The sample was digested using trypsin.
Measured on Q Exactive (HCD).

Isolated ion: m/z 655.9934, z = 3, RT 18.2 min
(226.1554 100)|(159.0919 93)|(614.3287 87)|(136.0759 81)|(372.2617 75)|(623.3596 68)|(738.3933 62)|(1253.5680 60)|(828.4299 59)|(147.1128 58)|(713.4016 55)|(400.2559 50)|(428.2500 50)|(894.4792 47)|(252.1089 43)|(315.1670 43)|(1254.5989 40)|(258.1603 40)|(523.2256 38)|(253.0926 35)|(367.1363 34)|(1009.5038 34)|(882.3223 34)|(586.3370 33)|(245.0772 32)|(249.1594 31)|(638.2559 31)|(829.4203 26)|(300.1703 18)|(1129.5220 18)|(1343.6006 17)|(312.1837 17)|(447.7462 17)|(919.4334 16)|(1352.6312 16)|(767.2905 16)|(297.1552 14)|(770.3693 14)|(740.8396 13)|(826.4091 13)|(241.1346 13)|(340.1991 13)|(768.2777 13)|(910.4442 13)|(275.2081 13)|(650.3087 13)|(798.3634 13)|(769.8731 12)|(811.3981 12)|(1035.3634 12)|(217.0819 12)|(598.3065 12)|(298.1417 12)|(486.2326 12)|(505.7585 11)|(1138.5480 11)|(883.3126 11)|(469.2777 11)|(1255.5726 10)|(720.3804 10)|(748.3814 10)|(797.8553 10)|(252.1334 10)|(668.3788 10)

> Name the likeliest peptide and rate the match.
KGEIWVDEDGVDHNPKK (99%)

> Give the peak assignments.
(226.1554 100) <int(PK)>|(159.0919 93) <immonium W>|(614.3287 87) <b5>|(136.0759 81) <n/a>|(372.2617 75) <y3>|(623.3596 68) <y5>|(738.3933 62) <y6>|(1253.5680 60) <y11>|(828.4299 59) <b7>|(147.1128 58) <y1>|(713.4016 55) <b6>|(400.2559 50) <a4>|(428.2500 50) <b4>|(894.4792 47) <y8>|(252.1089 43) <int(HN)>|(315.1670 43) <b3>|(1254.5989 40) <n/a>|(258.1603 40) <n/a>|(523.2256 38) <n/a>|(253.0926 35) <int(DH)>|(367.1363 34) <int(DHN)>|(1009.5038 34) <y9>|(882.3223 34) <n/a>|(586.3370 33) <a5>|(245.0772 32) <int(DE)>|(249.1594 31) <n/a>|(638.2559 31) <n/a>|(829.4203 26) <n/a>|(300.1703 18) <int(IW)>|(1129.5220 18) <b10>|(1343.6006 17) <b12>|(312.1837 17) <y5^2>|(447.7462 17) <y8^2>|(919.4334 16) <y16^2>|(1352.6312 16) <y12>|(767.2905 16) <n/a>|(297.1552 14) <b3-H2O>|(770.3693 14) <y13^2 M+1>|(740.8396 13) <b13^2>|(826.4091 13) <y14^2>|(241.1346 13) <n/a>|(340.1991 13) <int(NPK)>|(768.2777 13) <n/a>|(910.4442 13) <b16^2>|(275.2081 13) <y2>|(650.3087 13) <precursor-NH3^3>|(798.3634 13) <b14^2 M+1>|(769.8731 12) <y13^2>|(811.3981 12) <b7-NH3>|(1035.3634 12) <n/a>|(217.0819 12) <int(DE-CO)>|(598.3065 12) <n/a>|(298.1417 12) <b3-NH3>|(486.2326 12) <int(GEIW)>|(505.7585 11) <n/a>|(1138.5480 11) <y10>|(883.3126 11) <n/a>|(469.2777 11) <y4-NH3>|(1255.5726 10) <n/a>|(720.3804 10) <y6-H2O>|(748.3814 10) <n/a>|(797.8553 10) <b14^2>|(252.1334 10) <n/a>|(668.3788 10) <n/a>

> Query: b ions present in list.
b3, b4, b5, b6, b7, b10, b12, b13, b14 and b16.

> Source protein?
Uncharacterized protein (LOC106564722, A0A1S3L6B1), residues 260 to 276.

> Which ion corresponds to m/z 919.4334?
m/z 919.4334 is labelled y16^2, which refers to the last 16 residues (GEIWVDEDGVDHNPKK), charge 2+.